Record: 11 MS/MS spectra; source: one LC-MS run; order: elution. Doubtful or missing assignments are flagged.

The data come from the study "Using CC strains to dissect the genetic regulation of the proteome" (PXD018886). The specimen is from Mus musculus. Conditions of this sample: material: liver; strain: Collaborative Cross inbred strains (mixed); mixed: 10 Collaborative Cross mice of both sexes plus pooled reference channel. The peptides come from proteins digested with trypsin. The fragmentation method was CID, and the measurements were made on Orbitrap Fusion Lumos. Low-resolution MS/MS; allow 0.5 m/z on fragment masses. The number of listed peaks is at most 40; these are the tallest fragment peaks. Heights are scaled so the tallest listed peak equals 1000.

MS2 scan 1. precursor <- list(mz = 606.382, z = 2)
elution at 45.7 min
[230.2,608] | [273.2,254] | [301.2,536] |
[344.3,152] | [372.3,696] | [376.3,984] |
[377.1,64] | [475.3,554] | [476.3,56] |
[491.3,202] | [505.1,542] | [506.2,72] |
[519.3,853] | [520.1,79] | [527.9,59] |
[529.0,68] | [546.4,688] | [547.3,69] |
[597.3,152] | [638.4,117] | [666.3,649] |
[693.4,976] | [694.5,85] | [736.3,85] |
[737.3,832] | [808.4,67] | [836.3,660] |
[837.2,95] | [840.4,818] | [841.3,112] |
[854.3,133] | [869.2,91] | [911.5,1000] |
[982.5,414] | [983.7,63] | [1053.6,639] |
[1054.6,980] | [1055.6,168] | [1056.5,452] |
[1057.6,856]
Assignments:
y_1: 376.3
y_2: 475.3
y_3: 546.4
y_4: 693.4
y_5: 840.4
y_6: 911.5
b_1: 301.2
b_2: 372.3
b_3: 519.3
b_4: 666.3
b_5: 737.3
b_6: 836.3
a_1: 273.2
a_2: 344.3
a_3: 491.3
a_4: 638.4
a_6: 808.4
prec-H2O 2+: 597.3
y_1 isotope: 377.1
y_2 isotope: 476.3
b_3 isotope: 520.1
y_3 isotope: 547.3
y_4 isotope: 694.5
b_6 isotope: 837.2
y_5 isotope: 841.3
Peptide call: [TMT6plex]-AAFFAVK[TMT6plex]
How sure: confident

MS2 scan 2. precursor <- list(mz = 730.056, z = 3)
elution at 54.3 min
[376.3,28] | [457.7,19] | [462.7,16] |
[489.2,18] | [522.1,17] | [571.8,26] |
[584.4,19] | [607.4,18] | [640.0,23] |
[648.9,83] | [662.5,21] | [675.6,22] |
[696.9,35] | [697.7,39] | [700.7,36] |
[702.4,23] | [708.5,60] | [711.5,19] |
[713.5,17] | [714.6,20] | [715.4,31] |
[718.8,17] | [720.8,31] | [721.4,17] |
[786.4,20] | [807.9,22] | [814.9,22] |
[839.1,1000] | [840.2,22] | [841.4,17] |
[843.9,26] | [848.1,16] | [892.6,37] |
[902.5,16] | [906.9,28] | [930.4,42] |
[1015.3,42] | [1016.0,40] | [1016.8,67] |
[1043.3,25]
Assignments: none
Peptide call: no reliable match

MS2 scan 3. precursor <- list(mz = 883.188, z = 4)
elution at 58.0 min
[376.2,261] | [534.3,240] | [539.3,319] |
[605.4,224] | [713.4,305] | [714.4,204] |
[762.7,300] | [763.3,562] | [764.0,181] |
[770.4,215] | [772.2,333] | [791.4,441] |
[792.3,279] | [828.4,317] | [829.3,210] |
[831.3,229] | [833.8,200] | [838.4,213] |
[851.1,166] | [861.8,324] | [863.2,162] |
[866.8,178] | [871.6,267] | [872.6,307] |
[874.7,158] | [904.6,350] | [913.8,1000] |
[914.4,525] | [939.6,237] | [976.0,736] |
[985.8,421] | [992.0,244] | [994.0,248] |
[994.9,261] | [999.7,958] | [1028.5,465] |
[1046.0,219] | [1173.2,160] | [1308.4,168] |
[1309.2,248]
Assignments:
y_1: 376.2
y_2: 539.3
y_4: 713.4
y_6: 914.4
y_17 2+: 994.0
b_6: 838.4
b_18 2+: 994.9
b_24 2+: 1308.4
Peptide call: [TMT6plex]-TEFSGSNSSSETVLSSSAQDITAVNSSSYK[TMT6plex] via the M+1 peak
How sure: possible

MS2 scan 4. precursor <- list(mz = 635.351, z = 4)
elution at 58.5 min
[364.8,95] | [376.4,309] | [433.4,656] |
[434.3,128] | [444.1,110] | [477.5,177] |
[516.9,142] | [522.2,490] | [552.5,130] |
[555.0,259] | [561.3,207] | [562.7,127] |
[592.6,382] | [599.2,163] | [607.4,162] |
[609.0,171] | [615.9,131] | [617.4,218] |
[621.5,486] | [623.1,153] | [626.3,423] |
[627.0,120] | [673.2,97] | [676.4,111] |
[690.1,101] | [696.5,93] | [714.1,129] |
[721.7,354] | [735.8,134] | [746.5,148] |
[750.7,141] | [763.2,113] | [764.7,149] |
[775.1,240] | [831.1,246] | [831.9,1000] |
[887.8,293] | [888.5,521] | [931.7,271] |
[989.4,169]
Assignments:
y_1: 376.4
y_2: 433.4
y_3: 561.3
y_4: 676.4
b_10 2+: 690.1
b_12 2+: 775.1
b_14 2+: 888.5
b_15 2+: 931.7
b_16 2+ or y_7: 989.4
y_2 isotope: 434.3
Peptide call: [TMT6plex]-EFSGRPQM[Oxidation]VTLGLLSDQGK[TMT6plex] via the M+1 peak
How sure: probable

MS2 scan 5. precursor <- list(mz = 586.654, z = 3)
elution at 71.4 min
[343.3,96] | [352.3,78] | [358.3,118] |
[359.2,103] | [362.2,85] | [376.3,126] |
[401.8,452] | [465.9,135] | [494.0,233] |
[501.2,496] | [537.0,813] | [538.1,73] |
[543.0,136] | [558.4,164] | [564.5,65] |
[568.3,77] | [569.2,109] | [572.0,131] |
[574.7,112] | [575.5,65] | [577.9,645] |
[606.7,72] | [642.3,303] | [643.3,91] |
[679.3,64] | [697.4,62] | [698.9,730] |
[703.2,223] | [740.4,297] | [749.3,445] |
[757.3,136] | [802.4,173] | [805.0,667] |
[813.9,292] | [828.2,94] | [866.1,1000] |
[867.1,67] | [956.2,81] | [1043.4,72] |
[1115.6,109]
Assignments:
y_3: 362.2
y_7: 757.3
y_8: 828.2
y_9: 956.2
b_5: 703.2
b_5 2+: 352.3
b_6: 802.4
b_6 2+: 401.8
b_7 2+: 465.9
b_8 2+: 501.2
b_9: 1115.6
b_9 2+: 558.4
b_10 2+: 606.7
b_11 2+: 642.3
b_12 2+: 698.9
b_13 2+: 749.3
b_14 2+: 813.9
b_14-H2O 2+: 805.0
b_13-H2O 2+ or y_7-NH3: 740.4
Peptide call: [TMT6plex]-DISSAVQANPALTEL
How sure: probable

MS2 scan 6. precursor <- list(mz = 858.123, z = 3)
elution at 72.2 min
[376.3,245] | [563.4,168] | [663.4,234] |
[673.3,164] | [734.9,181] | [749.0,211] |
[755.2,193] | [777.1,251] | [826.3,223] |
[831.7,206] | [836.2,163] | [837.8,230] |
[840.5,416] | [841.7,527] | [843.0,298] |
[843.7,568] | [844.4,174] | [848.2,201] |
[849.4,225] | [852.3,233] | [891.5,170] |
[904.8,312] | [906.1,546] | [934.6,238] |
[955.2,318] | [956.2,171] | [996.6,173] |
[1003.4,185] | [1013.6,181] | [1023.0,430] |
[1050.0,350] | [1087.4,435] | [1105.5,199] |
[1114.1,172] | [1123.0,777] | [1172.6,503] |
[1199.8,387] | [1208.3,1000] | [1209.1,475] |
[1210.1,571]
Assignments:
y_1: 376.3
y_4: 663.4
y_6: 891.5
y_11 2+: 734.9
y_17 2+: 1087.4
y_18 2+: 1123.0
b_13 2+: 841.7
b_14 2+: 906.1
y_16-H2O 2+: 1013.6
prec-H2O 3+: 852.3
Peptide call: [TMT6plex]-VAEFNNVTPLSEEEVTSVK[TMT6plex] with a sodium ion in place of a proton (+21.982 Da) (unlocalised)
How sure: possible

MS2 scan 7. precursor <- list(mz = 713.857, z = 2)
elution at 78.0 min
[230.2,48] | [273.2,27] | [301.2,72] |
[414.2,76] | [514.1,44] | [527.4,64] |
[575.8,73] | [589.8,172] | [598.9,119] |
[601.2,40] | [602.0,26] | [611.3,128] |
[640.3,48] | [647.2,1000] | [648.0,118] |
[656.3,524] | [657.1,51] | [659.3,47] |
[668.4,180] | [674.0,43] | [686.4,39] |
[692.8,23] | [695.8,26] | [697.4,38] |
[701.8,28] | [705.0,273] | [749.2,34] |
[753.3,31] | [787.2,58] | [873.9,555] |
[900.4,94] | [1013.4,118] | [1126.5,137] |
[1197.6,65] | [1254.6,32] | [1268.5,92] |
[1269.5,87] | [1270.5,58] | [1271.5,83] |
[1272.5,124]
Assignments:
y_5: 514.1
y_6: 674.0
y_7: 787.2
y_8: 900.4
y_9: 1013.4
y_10: 1126.5
b_1: 301.2
b_2: 414.2
b_3: 527.4
b_4: 640.3
b_5: 753.3
b_10: 1271.5
a_1: 273.2
prec-H2O 2+: 705.0
Peptide call: [TMT6plex]-ALLLLC[Carbamidomethyl]GGEDD plus a sodium ion in place of a proton (+21.982 Da), site not determined
How sure: probable

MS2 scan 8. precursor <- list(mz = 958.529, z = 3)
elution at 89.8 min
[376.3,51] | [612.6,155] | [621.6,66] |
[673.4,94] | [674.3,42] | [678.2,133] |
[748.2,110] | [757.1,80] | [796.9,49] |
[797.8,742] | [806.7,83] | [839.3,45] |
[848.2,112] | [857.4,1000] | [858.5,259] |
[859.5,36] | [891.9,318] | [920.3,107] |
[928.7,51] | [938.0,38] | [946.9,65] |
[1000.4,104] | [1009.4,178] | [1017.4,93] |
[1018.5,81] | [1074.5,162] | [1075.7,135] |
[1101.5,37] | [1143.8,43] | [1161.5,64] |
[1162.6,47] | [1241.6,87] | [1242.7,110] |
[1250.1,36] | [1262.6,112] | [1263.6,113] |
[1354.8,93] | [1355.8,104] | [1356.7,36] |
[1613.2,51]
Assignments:
y_1: 376.3
y_4: 673.4
y_6: 857.4
y_7: 1017.4
y_8: 1074.5
y_9: 1161.5
y_10: 1262.6
b_10: 1241.6
b_11: 1354.8
b_13 2+: 757.1
b_14 2+: 806.7
b_18 2+: 1009.4
b_20 2+: 1101.5
b_23 2+: 1250.1
b_14-H2O 2+: 797.8
b_16-H2O 2+: 891.9
y_7-NH3 or b_18-H2O 2+: 1000.4
y_4 isotope: 674.3
y_6 isotope: 858.5
y_9 isotope: 1162.6
Peptide call: [TMT6plex]-SPILNTEGTVIGTVTSGC[Carbamidomethyl]PSPSLK[TMT6plex]
How sure: probable

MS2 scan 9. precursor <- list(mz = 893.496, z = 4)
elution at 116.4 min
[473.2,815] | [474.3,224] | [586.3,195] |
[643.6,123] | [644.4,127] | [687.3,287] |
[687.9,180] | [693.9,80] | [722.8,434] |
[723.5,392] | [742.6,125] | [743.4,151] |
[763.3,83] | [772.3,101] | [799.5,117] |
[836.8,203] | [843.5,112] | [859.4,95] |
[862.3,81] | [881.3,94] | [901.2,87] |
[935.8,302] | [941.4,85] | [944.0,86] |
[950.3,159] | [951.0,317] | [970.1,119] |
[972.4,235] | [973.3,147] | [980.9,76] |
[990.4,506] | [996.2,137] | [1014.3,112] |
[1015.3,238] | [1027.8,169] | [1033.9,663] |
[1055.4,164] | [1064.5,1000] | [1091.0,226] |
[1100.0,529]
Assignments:
y_2: 473.2
y_3: 586.3
y_10 2+: 687.3
y_11 2+: 722.8
y_12 2+: 772.3
y_16 2+: 944.0
b_6: 862.3
b_7: 990.4
b_16 2+: 951.0
b_19 2+: 1064.5
b_20 2+: 1100.0
b_7-H2O: 972.4
b_17-H2O 2+: 970.1
y_2 isotope: 474.3
b_7-H2O isotope: 973.3
Peptide call: [TMT6plex]-IFDGSLQPQAVVISNTGAVAPQVDQGYLPK[TMT6plex]
How sure: probable

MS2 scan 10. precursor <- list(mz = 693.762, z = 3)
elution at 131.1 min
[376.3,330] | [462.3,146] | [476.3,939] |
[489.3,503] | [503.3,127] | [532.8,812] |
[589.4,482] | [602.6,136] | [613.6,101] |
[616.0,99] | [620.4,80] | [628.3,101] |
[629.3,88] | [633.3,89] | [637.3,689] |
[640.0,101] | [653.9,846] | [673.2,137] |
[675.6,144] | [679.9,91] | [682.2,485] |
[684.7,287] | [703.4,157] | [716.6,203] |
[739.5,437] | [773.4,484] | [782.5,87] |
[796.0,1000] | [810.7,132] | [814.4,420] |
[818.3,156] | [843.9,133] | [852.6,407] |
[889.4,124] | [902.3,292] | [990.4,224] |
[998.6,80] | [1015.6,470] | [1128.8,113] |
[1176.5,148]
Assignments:
y_1: 376.3
y_2: 489.3
y_3: 602.6
y_4: 716.6
y_5: 773.4
y_6: 902.3
y_7: 1015.6
y_8: 1128.8
y_9 2+: 633.3
b_6: 814.4
b_7 2+: 476.3
b_8 2+: 532.8
b_9 2+: 589.4
b_10 2+: 653.9
b_11 2+: 682.2
b_12 2+: 739.5
b_13 2+: 796.0
b_14 2+: 852.6
y_7-NH3: 998.6
Peptide call: [TMT6plex]-AVGPFLHILEGNLLK[TMT6plex]
How sure: confident

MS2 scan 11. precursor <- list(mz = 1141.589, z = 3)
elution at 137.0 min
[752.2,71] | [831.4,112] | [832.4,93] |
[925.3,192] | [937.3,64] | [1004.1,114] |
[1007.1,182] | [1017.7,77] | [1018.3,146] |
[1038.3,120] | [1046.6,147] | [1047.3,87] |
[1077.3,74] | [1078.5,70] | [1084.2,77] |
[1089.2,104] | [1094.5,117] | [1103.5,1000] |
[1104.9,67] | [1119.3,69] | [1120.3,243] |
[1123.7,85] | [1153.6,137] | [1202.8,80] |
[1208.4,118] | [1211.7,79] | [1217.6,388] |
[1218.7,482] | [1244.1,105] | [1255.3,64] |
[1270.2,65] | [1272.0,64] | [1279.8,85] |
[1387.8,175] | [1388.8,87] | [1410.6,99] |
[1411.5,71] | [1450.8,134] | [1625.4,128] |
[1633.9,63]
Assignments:
y_8: 1120.3
y_9: 1217.6
y_11: 1387.8
b_7: 1077.3
b_9: 1410.6
b_14 2+: 925.3
b_15 2+: 1018.3
b_16 2+: 1046.6
b_19 2+: 1208.4
b_20 2+: 1244.1
b_21-H2O 2+: 1270.2
b_17-NH3 2+ or b_17-H2O 2+: 1094.5
b_17 2+ or y_8-NH3: 1103.5
y_11 isotope: 1388.8
b_9 isotope: 1411.5
Peptide call: [TMT6plex]-DYLMSTHFWGPVANWGLPIAAINDM[Oxidation]K[TMT6plex] via the M+1 peak
How sure: likely
Could also be: [TMT6plex]-DYLMSTHFWGPVAN[Deamidated]WGLPIAAINDM[Oxidation]K[TMT6plex] (unlikely)